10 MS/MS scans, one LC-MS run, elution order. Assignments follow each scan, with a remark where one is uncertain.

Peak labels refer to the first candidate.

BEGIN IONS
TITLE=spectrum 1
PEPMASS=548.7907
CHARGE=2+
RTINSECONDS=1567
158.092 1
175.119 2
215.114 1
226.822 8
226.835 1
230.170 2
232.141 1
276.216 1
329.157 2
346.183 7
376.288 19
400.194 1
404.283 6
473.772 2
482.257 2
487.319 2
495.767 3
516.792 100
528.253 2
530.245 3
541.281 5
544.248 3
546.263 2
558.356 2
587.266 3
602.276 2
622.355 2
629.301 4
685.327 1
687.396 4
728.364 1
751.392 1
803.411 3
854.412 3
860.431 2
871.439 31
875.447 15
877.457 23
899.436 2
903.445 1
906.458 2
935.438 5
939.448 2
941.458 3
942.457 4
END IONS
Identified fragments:
158.09	y1-NH3
175.12	y1
215.11	y2-NH3
232.14	y2
329.16	y3-NH3
346.18	y3
376.29	a1
404.28	b1
487.32	b2-CH4SO
516.79	prec-CH4SO 2+
528.25	y5-H2O
546.26	y5
558.36	b3-CH4SO
622.36	b3
629.30	y6-CH4SO
687.40	b4-CH4SO
751.39	b4
Best candidate: [+304.2071]-VM[+15.9949]AENGR, very high, 99%
Modifications: a TMTpro tag on the N-terminus and oxidation on M2
Calculated monoisotopic mass: 1095.5667 Da
Neutral mass: 1095.567 Da

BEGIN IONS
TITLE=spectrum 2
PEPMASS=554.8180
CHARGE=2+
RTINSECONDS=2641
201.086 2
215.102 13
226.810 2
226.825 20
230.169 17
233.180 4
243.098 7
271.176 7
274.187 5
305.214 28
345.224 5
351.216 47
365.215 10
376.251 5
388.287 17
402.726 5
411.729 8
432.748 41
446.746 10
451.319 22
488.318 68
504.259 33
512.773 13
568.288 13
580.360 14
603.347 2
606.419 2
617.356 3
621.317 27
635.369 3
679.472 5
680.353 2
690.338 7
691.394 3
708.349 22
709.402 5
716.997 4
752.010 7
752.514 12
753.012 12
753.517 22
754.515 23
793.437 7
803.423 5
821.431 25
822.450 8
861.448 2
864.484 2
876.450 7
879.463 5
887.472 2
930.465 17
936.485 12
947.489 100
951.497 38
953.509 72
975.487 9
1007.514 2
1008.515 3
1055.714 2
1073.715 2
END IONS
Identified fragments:
271.18	y2-NH3
305.21	cleaved tag
488.32	y4
603.35	y5
621.32	b3
680.35	a4
690.34	b4-H2O
708.35	b4
793.44	a5
803.42	b5-H2O
821.43	b5
Best candidate: [+304.2071]-SNDSLLR, moderate, 70%
Neutral mass: 1107.621 Da

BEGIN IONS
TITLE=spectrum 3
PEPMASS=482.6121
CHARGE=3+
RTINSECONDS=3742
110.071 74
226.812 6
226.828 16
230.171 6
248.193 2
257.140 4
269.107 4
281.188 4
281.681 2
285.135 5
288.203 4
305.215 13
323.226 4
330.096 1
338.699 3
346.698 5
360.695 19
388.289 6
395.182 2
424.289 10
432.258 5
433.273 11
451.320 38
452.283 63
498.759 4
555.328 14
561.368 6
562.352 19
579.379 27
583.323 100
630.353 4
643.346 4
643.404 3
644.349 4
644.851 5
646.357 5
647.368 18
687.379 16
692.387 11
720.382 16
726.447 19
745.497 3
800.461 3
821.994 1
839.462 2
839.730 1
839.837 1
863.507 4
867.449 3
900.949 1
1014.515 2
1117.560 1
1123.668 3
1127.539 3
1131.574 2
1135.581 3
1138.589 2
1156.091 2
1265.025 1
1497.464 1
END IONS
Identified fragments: no assignments
Best candidate: no reliable match
Neutral mass: 1444.814 Da

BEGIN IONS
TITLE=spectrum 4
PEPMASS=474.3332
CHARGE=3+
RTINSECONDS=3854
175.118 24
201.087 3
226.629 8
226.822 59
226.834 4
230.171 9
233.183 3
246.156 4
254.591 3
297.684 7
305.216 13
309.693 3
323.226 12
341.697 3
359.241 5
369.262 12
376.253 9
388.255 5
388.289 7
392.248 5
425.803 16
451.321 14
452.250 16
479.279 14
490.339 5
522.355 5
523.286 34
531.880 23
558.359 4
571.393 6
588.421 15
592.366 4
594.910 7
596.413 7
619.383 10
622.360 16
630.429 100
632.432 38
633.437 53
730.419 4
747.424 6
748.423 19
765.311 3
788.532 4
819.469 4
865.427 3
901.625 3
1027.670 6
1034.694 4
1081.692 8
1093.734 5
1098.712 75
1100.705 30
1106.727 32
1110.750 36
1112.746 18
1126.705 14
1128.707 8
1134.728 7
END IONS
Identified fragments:
175.12	y1
246.16	y2
305.22	cleaved tag
359.24	y3
369.26	b1 2+
425.80	b2 2+
531.88	b4 2+
571.39	y5
588.42	b5 2+
Best candidate: [+304.2071]-K[+304.2071]LVILAR, moderate, 65%
Neutral mass: 1419.978 Da

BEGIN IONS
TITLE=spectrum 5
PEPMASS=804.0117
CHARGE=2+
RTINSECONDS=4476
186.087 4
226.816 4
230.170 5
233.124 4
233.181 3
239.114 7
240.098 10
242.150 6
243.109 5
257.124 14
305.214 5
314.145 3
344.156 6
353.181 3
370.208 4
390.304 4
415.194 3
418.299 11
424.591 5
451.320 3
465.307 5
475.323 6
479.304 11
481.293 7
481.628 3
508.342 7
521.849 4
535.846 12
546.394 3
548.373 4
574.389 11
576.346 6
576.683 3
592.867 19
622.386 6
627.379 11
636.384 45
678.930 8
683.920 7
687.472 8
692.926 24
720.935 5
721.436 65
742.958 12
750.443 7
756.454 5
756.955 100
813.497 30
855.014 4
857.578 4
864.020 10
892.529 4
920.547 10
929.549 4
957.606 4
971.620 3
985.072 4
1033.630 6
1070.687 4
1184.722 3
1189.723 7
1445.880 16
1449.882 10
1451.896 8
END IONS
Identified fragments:
305.21	cleaved tag
390.30	a1
418.30	b1
451.32	y1
475.32	b2
508.34	y2
546.39	a3
574.39	b3
687.47	b4
750.44	y5
857.58	b6
920.55	y7
971.62	b7
1033.63	y8
1189.72	y10
Best candidate: [+304.2071]-IGVLGLNGAGK[+304.2071], high, 90%
Modifications: a TMTpro tag on the N-terminus and a TMTpro tag on K11
Calculated monoisotopic mass: 1606.0063 Da
Neutral mass: 1606.009 Da

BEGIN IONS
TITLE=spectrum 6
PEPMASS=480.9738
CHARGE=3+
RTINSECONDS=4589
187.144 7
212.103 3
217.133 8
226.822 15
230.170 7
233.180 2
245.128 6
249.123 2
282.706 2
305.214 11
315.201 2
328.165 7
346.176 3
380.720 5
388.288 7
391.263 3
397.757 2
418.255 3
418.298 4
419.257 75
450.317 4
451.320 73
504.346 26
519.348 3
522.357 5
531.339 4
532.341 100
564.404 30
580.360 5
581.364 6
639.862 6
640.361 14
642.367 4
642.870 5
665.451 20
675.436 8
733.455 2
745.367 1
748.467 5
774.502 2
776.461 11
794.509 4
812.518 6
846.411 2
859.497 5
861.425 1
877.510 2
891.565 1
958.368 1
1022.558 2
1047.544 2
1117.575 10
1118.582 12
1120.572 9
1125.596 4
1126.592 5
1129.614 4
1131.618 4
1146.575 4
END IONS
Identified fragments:
217.13	int. PF-CO
245.13	int. PF
249.12	int. FT
282.71	y2 2+
305.21	cleaved tag
328.17	int. PFT-H2O
346.18	int. PFT
391.26	a1
397.76	y4-H2O 2+
419.26	b1
451.32	y1
504.35	a2
532.34	b2
564.40	y2
665.45	y3
748.47	a4
776.46	b4
794.51	y4-H2O
812.52	y4
859.50	b5-H2O
877.51	b5
891.57	y5-H2O
Best candidate: [+304.2071]-NIPFTLK[+304.2071], very high, 98%
Modifications: a TMTpro tag on the N-terminus and a TMTpro tag on K7
Calculated monoisotopic mass: 1439.8997 Da
Neutral mass: 1439.900 Da

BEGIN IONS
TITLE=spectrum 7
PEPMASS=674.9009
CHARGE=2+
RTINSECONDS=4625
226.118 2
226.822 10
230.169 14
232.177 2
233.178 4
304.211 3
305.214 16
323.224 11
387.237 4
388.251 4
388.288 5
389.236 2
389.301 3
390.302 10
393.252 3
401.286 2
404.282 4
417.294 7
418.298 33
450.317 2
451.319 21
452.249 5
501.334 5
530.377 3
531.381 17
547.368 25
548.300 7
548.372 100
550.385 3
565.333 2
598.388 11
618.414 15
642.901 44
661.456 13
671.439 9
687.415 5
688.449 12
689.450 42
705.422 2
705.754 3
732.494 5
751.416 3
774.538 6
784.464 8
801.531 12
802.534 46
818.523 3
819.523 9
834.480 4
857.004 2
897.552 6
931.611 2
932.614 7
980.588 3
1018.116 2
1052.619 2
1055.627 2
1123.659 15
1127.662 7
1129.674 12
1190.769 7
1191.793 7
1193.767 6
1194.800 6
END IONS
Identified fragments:
305.21	cleaved tag
451.32	y1
548.37	y2
661.46	y3
732.49	y4
819.52	y5
932.61	y6
Best candidate: [+42.0106]-MRSISALPK[+304.2071], high, 85%
Modifications: acetylation on the N-terminus and a TMTpro tag on K9
Calculated monoisotopic mass: 1347.7869 Da
Neutral mass: 1347.787 Da

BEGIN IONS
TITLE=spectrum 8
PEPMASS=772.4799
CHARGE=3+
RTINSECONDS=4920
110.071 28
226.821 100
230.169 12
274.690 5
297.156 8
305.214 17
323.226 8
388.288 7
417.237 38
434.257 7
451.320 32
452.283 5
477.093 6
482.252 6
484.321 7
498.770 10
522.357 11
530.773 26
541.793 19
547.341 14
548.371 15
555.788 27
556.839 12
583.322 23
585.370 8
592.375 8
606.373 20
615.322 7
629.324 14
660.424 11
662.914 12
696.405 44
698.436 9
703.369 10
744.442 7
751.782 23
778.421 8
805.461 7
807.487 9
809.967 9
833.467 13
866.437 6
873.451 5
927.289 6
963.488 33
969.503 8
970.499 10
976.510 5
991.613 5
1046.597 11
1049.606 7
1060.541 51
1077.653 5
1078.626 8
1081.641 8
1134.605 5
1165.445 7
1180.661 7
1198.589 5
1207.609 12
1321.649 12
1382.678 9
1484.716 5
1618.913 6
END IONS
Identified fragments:
305.21	cleaved tag
451.32	y1
452.28	b1
522.36	y2
556.84	b4 2+
606.37	b5 2+
662.91	b6 2+
698.44	b7 2+
807.49	y5
991.61	y7
Best candidate: [+304.2071]-FK[+304.2071]NNVLALGDLAK[+304.2071], high, 90%
Modifications: a TMTpro tag on the N-terminus, a TMTpro tag on K2 and a TMTpro tag on K13
Calculated monoisotopic mass: 2314.4194 Da
Neutral mass: 2314.418 Da
Probable co-eluting peptide: [+304.2071]-FMLHYNFPPYSVGEVGR, charge 3, m/z 773.06; its peaks: b2 583.32, b3 696.41, y7 703.37, b4 833.47, y8 866.44, y9 963.49, y10 1060.54, y11 1207.61, y12 1321.65, y13 1484.72

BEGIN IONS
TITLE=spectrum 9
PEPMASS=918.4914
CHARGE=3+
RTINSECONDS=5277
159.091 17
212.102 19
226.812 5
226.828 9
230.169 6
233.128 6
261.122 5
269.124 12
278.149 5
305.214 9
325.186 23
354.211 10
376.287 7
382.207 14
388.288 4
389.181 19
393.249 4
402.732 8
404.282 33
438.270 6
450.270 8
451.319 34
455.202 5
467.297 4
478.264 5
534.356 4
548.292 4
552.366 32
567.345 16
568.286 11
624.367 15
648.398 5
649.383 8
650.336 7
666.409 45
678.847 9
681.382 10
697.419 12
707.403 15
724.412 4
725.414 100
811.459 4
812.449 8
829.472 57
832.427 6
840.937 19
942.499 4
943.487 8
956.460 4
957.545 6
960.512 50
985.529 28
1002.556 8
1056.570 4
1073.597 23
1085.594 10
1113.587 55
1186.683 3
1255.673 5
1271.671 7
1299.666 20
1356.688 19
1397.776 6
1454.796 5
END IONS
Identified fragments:
159.09	immonium W
212.10	int. PN
233.13	int. PY-CO
261.12	int. PY
269.12	int. GPN
305.21	cleaved tag
325.19	int. PNL
376.29	a1
382.21	int. GPNL
389.18	int. PYQ
404.28	b1
438.27	int. PNLL
451.32	y1
455.20	int. WGPN
534.36	y2-H2O
552.37	y2
567.35	b2
624.37	b3
648.40	y3-H2O
649.38	y3-NH3
666.41	y3
697.42	a4
707.40	b4-H2O
725.41	b4
811.46	y4-H2O
812.45	y4-NH3
829.47	y4
942.50	y5-H2O
943.49	y5-NH3
960.51	y5
985.53	b6
1056.57	y6-NH3
1073.60	y6
1085.59	a7
1113.59	b7
1186.68	y7
1271.67	a8
1299.67	b8
1356.69	b9
1397.78	y9
1454.80	y10
Best candidate: [+304.2071]-VYGTPYQWGPNLLMYNTK[+304.2071], very high, 99%
Modifications: a TMTpro tag on the N-terminus and a TMTpro tag on K18
Calculated monoisotopic mass: 2752.4544 Da
Neutral mass: 2752.452 Da

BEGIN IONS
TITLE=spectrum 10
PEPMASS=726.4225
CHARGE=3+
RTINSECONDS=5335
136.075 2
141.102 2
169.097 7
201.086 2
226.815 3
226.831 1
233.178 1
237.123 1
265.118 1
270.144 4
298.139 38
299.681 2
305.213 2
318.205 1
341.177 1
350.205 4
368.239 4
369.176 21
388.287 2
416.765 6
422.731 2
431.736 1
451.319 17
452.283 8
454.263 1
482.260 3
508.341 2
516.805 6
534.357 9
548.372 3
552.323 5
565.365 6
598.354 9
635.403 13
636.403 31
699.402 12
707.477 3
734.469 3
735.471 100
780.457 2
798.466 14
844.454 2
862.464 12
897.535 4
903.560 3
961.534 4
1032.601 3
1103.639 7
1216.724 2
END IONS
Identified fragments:
136.08	immonium Y
141.10	int. PA-CO
169.10	int. PA
201.09	int. AE
237.12	int. YT-CO
265.12	int. YT
298.14	int. PAE
299.68	y2 2+
305.21	cleaved tag
318.21	y3-CH4SO 2+
350.21	y3 2+
369.18	int. PAEA
422.73	y4-H2O 2+
431.74	y4 2+
451.32	y1
452.28	b1
482.26	int. PAEAL
534.36	y2-CH4SO
565.37	b2
598.35	y2
635.40	y3-CH4SO
636.40	b3
699.40	y3
707.48	a4
735.47	b4
798.47	y4-CH4SO
844.45	y4-H2O
862.46	y4
897.54	y5-CH4SO
903.56	b6
961.53	y5
1032.60	b7
1103.64	b8
1216.72	b9
Best candidate: [+304.2071]-FLAVPAEALVYTM[+15.9949]K[+304.2071], very high, 99%
Modifications: a TMTpro tag on the N-terminus, oxidation on M13 and a TMTpro tag on K14
Calculated monoisotopic mass: 2176.2463 Da
Neutral mass: 2176.246 Da

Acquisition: The protease here was trypsin. Data acquired on Orbitrap Fusion Lumos.